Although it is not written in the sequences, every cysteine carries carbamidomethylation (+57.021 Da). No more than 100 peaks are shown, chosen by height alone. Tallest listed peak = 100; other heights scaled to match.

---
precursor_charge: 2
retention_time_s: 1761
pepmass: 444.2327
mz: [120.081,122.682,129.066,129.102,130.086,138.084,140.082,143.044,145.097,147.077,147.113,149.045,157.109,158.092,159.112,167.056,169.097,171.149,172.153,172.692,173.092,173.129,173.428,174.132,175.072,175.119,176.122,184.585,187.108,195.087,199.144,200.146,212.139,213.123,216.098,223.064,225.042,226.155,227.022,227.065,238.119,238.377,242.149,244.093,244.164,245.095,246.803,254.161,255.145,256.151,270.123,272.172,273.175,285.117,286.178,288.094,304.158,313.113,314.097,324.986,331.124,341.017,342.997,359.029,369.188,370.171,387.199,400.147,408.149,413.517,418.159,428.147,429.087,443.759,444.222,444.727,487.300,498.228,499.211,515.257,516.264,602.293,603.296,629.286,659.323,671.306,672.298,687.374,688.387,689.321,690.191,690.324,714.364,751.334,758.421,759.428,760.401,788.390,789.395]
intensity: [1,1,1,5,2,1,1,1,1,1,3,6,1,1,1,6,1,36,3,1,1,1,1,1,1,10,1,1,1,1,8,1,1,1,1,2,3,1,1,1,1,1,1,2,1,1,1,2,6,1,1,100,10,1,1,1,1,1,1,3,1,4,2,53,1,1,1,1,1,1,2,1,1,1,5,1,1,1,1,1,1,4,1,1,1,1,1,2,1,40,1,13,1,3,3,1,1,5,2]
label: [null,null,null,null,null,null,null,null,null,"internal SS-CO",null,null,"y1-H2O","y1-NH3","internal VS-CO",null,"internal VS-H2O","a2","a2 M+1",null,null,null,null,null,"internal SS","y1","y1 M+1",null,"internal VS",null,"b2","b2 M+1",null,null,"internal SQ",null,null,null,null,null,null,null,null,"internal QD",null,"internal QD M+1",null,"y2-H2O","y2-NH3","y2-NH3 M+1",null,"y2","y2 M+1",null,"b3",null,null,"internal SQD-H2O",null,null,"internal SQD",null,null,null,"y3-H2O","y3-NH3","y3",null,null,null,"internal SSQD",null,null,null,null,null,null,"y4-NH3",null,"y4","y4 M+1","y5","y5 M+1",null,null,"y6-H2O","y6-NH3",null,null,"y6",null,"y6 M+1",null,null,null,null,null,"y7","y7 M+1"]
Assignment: VVSSQDPR
Probability: 99%
Molecular formula: C36H62N12O14
Theoretical neutral mass: 886.4508 Da
Error: +0.0 ppm
Explained intensity: 67%
Bonds covered: 7 of 7
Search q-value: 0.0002
Protein match: 28S rRNA (uridine-N(3))-methyltransferase (SPOUT1, Q5T280)
Residues: 246-253

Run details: The sample originates from Homo sapiens. Digestion was done with trypsin. Data were collected with HCD fragmentation on Orbitrap Fusion.